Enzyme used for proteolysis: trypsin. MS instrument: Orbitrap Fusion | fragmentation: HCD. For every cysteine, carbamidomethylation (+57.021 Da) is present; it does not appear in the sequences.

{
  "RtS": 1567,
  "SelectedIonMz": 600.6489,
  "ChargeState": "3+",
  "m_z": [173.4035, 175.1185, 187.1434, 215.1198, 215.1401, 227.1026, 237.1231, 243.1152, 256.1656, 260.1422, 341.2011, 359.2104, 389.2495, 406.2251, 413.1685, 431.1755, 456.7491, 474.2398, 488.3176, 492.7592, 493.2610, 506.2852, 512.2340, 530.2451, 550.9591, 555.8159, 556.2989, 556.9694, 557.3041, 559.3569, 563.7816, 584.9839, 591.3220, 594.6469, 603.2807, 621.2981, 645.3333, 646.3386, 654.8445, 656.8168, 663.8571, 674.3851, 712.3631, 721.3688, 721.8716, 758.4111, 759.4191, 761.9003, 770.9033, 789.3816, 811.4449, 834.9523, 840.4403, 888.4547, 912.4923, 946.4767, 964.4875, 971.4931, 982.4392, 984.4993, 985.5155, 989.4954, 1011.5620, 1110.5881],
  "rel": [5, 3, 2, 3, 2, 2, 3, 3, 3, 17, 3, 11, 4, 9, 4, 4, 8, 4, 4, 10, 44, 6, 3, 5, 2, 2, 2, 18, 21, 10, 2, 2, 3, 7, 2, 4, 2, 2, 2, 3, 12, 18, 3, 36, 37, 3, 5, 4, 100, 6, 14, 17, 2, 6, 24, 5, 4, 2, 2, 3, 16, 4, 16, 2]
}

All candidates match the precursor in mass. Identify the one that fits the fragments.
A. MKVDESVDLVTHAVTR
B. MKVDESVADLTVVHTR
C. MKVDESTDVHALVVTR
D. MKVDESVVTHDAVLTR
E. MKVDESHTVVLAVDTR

D, which is MKVDESVVTHDAVLTR.

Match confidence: 99%
What each peak is: 175.12 = y1; 389.25 = y3; 488.32 = y4; 559.36 = y5; 674.39 = y6; 811.44 = y7; 406.23 = y7(2+); 912.49 = y8; 456.75 = y8(2+); 1011.56 = y9; 506.29 = y9(2+); 555.82 = y10(2+); 663.86 = y12(2+); 721.37 = y13(2+); 770.90 = y14(2+); 834.95 = y15(2+); 556.97 = y15(3+); 260.14 = b2; 359.21 = b3; 474.24 = b4; 603.28 = b5; 789.38 = b7; 888.45 = b8; 989.50 = b9; 563.78 = b10(2+); 621.30 = b11(2+); 656.82 = b12(2+); 654.84 = y12-H2O(2+); 712.36 = y13-H2O(2+); 761.90 = y14-H2O(2+); 243.12 = b2-NH3; 341.20 = b3-H2O; 971.49 = b9-H2O; 594.65 = precursor-H2O(3+); 187.14 = int(LT-CO); 215.14 = int(LT); 431.18 = int(VDES); 557.30 = y15(3+) isotope; 721.87 = y13(2+) isotope